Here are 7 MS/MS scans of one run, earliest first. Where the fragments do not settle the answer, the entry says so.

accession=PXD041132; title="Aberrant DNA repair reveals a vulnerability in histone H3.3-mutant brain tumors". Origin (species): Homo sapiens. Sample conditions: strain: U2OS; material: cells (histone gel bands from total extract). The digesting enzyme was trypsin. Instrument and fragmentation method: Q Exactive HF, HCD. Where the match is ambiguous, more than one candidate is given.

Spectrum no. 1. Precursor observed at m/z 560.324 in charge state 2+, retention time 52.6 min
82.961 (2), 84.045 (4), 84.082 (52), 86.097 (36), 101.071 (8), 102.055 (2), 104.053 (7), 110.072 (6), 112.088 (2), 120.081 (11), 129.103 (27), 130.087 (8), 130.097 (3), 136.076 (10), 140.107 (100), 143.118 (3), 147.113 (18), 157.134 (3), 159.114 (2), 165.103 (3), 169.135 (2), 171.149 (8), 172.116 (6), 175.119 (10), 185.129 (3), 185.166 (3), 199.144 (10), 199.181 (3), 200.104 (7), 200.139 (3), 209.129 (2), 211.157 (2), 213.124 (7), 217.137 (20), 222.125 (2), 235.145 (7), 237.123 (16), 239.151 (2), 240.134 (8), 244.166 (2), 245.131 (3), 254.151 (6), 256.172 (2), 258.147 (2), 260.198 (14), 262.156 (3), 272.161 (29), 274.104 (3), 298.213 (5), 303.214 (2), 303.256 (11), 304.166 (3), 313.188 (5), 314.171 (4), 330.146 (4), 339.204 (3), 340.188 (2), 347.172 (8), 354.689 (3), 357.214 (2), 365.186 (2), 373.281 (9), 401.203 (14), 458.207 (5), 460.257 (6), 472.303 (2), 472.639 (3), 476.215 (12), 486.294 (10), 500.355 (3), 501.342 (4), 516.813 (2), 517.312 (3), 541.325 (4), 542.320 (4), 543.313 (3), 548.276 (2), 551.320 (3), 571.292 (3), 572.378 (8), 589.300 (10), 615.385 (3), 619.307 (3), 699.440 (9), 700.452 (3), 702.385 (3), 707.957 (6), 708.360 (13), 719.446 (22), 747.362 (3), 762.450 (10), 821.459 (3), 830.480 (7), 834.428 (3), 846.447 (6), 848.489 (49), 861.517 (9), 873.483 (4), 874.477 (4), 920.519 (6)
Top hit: SK[+56.0262]EFAQIIK
Est. probability: 0.90
PTMs: propionylation on K2; Formula: C52H86N12O15; Matched intensity: 46%; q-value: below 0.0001; Protein's organism: Homo sapiens; Residues the ladder does not order: none
Assignments:
ion	m/z
imm(E-18)	84.045
imm(K-17)	84.082
imm(L/I)	86.097
imm(Q)	101.071
imm(E)	102.055
imm(F)	120.081
y(1)-18	129.103
y(1)-17	130.087
y(1)	147.113
a(2)	244.166
b(2)-18	254.151
y(2)	260.198
b(2)	272.161
int. AQI	313.188
int. FAQ	347.172
b(6)-18^2+	365.186
y(3)	373.281
b(3)	401.203
int. FAQI	460.257
int. EFAQ	476.215
y(4)	501.342
y(8)^2+	516.813
y(8)^2+ isotope	517.312
b(4)	548.276
p-18^2+	551.320
y(5)	572.378
b(5)	619.307
y(6)	719.446
b(6)	747.362
y(7)-18	830.480
y(7)	848.489

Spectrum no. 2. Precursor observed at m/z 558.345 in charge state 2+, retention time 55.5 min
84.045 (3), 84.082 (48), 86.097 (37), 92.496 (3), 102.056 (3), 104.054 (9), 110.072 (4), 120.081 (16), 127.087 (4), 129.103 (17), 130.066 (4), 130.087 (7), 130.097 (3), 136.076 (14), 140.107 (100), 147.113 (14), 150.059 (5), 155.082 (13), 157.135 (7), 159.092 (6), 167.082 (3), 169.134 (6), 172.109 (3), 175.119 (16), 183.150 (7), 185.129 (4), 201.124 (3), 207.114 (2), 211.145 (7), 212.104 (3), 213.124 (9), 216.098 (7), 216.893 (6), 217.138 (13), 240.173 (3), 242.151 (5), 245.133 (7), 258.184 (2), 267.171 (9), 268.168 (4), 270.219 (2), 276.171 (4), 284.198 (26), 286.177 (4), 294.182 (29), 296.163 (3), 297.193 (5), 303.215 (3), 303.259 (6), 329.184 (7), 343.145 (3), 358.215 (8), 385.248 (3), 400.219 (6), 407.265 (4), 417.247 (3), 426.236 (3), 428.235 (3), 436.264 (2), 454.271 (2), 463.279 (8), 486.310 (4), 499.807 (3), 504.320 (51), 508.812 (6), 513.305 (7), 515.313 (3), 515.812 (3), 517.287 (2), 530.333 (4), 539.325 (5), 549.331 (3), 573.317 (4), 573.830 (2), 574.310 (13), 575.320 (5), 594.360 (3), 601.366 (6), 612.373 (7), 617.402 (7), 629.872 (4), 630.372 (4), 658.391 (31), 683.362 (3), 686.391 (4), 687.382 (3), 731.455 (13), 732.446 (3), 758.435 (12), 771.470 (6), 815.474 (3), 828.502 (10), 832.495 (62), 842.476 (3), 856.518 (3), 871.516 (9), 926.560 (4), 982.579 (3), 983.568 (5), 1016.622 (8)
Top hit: VK[+56.0262]TNLPIFK
Est. probability: 0.90
PTMs: propionylation on K2; Formula: C54H90N12O13; Matched intensity: 44%; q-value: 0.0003; Protein's organism: Homo sapiens; Residues the ladder does not order: none
Assignments:
ion	m/z
imm(K-17)	84.082
imm(L/I)	86.097
imm(F)	120.081
y(1)-18	129.103
y(1)-17	130.087
y(1)	147.113
b(2)-17	267.171
y(2)-18	276.171
b(2)	284.198
y(2)	294.182
int. TNL	329.184
int. PIF	358.215
b(3)	385.248
int. K[+56.0262]TN	400.219
y(3)	407.265
int. TNLP	426.236
y(4)-18	486.310
y(8)-18^2+	499.807
y(4)	504.320
y(8)^2+	508.812
int. K[+56.0262]TNL	513.305
b(5)-18	594.360
b(5)	612.373
y(5)	617.402
y(7)-17	815.474
y(7)	832.495
y(8)	1016.622

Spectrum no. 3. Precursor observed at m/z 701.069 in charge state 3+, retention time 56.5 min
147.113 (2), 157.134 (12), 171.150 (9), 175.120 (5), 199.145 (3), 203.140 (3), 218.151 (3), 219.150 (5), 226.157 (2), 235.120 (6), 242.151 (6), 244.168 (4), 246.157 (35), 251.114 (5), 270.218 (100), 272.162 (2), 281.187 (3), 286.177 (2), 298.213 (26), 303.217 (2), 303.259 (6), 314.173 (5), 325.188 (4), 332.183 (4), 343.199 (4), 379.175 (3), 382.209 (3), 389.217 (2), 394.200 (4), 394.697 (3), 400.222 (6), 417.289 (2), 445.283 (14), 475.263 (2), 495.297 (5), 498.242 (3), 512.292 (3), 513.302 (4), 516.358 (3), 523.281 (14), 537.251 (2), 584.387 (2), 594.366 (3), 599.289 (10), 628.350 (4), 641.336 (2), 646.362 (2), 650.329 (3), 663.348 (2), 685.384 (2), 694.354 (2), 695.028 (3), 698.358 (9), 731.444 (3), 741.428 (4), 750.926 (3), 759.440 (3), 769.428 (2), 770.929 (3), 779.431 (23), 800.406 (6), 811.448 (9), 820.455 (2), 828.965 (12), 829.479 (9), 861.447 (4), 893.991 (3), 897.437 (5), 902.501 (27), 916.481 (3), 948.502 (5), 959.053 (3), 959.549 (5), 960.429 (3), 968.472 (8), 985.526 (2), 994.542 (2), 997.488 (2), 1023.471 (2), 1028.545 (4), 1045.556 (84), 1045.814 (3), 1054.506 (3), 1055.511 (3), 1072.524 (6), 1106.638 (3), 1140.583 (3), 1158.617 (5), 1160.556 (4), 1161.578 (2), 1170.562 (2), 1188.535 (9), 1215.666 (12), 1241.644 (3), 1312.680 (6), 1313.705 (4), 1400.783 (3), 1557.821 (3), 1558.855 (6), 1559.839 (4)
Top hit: K[+56.0262]IFVGTK[+56.0262]GIPHLVTHDAR
Est. probability: 0.90
PTMs: propionylation on K1 and propionylation on K7; Formula: C97H157N27O25; Matched intensity: 65%; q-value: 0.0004; Protein's organism: Homo sapiens; Residues the ladder does not order: T6-K7, G8-I9, H15-D16
Assignments:
ion	m/z
a(1)	157.134
y(1)	175.120
int. PH	235.120
int. K[+56.0262]G	242.151
y(2)	246.157
a(2)	270.218
b(2)-17	281.187
int. TK[+56.0262]	286.177
b(2)	298.213
b(6)-17^2+	343.199
int. GTK[+56.0262]G	400.222
a(3)	417.289
b(3)	445.283
y(4)	498.242
y(9)^2+	523.281
y(5)	599.289
b(6)-17	685.384
y(6)	698.358
y(13)^2+	750.926
y(14)-17^2+	770.929
y(14)^2+	779.431
y(7)	811.448
y(15)-17^2+	820.455
y(15)^2+	828.965
y(16)-17^2+	893.991
y(16)^2+	902.501
y(8)	948.502
y(17)^2+	959.053
y(17)^2+ isotope	959.549
y(9)-17	1028.545
y(9)	1045.556
y(11)	1215.666

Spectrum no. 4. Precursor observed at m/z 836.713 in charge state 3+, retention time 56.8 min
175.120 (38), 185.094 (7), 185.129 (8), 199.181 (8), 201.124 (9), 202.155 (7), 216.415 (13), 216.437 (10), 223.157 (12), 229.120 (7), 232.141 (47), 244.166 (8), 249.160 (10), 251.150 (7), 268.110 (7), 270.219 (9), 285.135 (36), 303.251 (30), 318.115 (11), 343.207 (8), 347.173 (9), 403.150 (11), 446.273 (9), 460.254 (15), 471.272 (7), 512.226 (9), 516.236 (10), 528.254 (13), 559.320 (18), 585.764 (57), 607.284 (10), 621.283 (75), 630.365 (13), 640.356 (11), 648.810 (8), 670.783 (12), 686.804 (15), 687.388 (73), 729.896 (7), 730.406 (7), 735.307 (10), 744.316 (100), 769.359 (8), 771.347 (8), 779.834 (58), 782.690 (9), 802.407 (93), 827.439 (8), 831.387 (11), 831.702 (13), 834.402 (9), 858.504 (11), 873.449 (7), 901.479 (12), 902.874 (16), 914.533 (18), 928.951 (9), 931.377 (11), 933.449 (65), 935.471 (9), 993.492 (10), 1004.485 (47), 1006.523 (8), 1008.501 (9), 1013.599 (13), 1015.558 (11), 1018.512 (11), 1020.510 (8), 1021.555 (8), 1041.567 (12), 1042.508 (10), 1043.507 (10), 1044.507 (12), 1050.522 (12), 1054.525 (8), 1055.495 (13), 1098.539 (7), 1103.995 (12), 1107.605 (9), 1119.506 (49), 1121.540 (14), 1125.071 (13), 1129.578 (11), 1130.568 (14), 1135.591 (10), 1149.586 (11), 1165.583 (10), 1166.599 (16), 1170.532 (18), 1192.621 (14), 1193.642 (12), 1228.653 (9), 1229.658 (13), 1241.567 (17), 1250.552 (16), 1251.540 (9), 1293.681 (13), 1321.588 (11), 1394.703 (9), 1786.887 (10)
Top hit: FHDK[+56.0262]RDAEDAM[+15.9949]DAMDGAVLDGR as its M+1 isotope
Est. probability: 0.50
Could also be: FHDK[+56.0262]RDAEDAMDAM[+15.9949]DGAVLDGR as its M+1 isotope (0.40)
Same sequence; the site is what is uncertain.
Protein's organism: Homo sapiens
Assignments, assuming the first:
ion	m/z
y(1)	175.120
int. LD-28	201.124
int. LD	229.120
y(2)	232.141
b(2)	285.135
int. DAM	318.115
y(3)	347.173
y(4)	460.254
b(8)^2+	528.254
y(5)	559.320
b(9)^2+	585.764
b(10)^2+	621.283
y(6)	630.365
y(8)	802.407
y(9)	933.449
y(10)	1004.485
b(8)	1055.495
y(11)	1119.506
b(9)	1170.532
b(10)	1241.567

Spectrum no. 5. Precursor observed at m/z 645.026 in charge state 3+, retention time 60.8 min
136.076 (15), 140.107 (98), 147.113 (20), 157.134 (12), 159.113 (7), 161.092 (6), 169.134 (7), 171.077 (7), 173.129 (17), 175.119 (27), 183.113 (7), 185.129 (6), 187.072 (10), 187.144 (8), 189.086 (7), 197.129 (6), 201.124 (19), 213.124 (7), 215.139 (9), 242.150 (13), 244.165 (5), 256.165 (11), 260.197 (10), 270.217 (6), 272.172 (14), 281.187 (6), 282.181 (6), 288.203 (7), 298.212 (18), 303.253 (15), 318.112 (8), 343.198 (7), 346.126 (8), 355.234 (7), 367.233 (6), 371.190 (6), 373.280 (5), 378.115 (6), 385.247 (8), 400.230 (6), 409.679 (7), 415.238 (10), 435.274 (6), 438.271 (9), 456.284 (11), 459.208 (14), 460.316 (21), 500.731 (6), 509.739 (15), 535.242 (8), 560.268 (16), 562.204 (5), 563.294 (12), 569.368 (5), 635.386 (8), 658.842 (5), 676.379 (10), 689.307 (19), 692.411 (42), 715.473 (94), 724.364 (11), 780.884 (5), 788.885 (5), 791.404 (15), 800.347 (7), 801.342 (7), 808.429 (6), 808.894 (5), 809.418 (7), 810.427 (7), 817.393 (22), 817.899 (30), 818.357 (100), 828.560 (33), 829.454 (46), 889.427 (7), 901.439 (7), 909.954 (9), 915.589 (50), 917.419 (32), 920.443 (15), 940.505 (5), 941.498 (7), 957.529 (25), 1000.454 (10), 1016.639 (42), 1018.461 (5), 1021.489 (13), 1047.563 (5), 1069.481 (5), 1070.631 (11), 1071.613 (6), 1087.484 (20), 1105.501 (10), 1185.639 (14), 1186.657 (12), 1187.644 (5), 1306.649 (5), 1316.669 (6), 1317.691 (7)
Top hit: KQSTDEEVTSLAK[+56.0262]SLIK
Est. probability: 0.90
PTMs: propionylation on K13; Formula: C83H145N21O31; Matched intensity: 42%; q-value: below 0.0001; Protein's organism: Homo sapiens; Residues the ladder does not order: K1-D5, A12-K13
Assignments:
ion	m/z
y(1)	147.113
y(3)^2+	187.144
y(2)	260.197
int. AK[+56.0262]S	343.198
int. TDE	346.126
int. K[+56.0262]SL-18	367.233
y(3)	373.280
int. K[+56.0262]SL	385.247
b(7)^2+	409.679
int. SLAK[+56.0262]	456.284
b(8)^2+	459.208
y(4)	460.316
b(9)-18^2+	500.731
b(9)^2+	509.739
b(5)	560.268
b(6)	689.307
y(6)	715.473
b(14)^2+	780.884
b(7)-18	800.347
b(7)-17	801.342
b(7)	818.357
y(7)	828.560
a(8)	889.427
y(8)	915.589
b(8)	917.419
b(9)-18	1000.454
y(9)	1016.639
b(9)	1018.461
b(10)-18	1087.484
b(10)	1105.501

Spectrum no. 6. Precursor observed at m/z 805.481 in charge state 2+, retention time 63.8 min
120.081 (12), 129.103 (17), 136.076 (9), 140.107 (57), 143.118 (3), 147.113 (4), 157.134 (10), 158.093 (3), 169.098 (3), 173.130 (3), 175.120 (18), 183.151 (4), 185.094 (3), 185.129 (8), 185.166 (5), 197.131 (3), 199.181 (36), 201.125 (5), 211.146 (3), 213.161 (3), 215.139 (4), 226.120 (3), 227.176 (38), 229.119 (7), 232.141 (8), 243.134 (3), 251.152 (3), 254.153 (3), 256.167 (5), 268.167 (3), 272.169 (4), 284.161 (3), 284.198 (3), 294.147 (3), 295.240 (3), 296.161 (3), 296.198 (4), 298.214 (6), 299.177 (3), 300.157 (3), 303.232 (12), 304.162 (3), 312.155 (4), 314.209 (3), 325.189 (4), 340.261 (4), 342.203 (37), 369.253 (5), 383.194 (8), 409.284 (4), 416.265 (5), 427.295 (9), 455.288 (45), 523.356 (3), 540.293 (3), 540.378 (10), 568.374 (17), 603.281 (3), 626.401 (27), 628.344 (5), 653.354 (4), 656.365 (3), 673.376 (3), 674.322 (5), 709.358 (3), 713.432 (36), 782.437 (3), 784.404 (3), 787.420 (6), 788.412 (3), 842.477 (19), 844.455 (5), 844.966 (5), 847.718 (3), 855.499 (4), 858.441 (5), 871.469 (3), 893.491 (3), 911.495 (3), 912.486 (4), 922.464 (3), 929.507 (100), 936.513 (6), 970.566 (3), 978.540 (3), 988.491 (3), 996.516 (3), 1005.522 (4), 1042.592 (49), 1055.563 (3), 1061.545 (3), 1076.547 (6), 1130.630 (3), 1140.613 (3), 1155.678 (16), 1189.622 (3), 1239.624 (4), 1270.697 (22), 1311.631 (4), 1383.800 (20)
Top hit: IILDLISESPIK[+56.0262]GR
Est. probability: 0.90
PTMs: propionylation on K12; Formula: C73H128N18O22; Matched intensity: 62%; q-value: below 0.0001; Protein's organism: Homo sapiens; Residues the ladder does not order: P10-I11
Assignments:
ion	m/z
y(1)-17	158.093
int. IS-28	173.130
y(1)	175.120
int. PI-28	183.151
int. SP	185.094
a(2)	199.181
int. IS	201.125
int. PI	211.146
b(2)	227.176
int. LD	229.119
y(2)	232.141
int. LIS-18	296.198
int. IK[+56.0262]	298.214
int. LIS	314.209
b(3)	340.261
int. ILD	342.203
y(3)	416.265
a(4)	427.295
b(4)	455.288
a(5)	540.378
b(5)	568.374
y(5)	626.401
y(6)	713.432
y(7)	842.477
y(8)-18	911.495
y(8)-17	912.486
y(8)	929.507
y(9)	1042.592
y(10)	1155.678
y(11)	1270.697
y(12)	1383.800

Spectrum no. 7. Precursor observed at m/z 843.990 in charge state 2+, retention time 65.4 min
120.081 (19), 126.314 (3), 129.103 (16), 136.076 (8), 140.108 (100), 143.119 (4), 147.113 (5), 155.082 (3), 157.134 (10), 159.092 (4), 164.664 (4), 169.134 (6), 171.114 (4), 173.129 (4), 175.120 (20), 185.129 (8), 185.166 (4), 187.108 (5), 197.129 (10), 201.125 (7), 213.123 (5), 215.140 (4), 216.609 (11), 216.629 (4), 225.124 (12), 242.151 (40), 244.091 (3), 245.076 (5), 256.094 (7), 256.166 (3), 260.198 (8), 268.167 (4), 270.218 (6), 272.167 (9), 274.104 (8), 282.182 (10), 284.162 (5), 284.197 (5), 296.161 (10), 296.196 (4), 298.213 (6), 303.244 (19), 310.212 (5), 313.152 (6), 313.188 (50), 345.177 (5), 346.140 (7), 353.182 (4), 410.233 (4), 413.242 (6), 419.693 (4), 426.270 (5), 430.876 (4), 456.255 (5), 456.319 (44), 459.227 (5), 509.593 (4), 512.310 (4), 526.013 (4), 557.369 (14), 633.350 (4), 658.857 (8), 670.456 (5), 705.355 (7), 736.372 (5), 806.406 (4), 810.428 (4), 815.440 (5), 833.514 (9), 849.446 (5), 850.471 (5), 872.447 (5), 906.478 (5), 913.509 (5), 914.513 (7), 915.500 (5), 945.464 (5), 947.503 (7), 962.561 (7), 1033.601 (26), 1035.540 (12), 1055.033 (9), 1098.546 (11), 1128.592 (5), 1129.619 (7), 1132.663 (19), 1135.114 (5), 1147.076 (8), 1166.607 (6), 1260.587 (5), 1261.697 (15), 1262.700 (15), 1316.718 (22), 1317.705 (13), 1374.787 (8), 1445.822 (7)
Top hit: GK[+56.0262]ALEVAEYLTPVLK
Est. probability: 0.90
PTMs: propionylation on K2; Formula: C79H131N17O23; Matched intensity: 37%; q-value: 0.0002; Protein's organism: Homo sapiens; Residues the ladder does not order: G1-K2, P12-V13
Assignments:
ion	m/z
y(1)-18	129.103
imm(Y)	136.076
y(1)	147.113
b(2)-17	225.124
b(2)	242.151
y(2)	260.198
b(3)-17	296.161
int. PVL	310.212
b(3)	313.188
int. ALEV	413.242
b(4)	426.270
y(4)	456.319
y(5)	557.369
y(6)	670.456
y(7)	833.514
y(8)	962.561
y(9)	1033.601
y(10)	1132.663
y(11)	1261.697
y(11) isotope	1262.700
y(12)	1374.787
y(13)	1445.822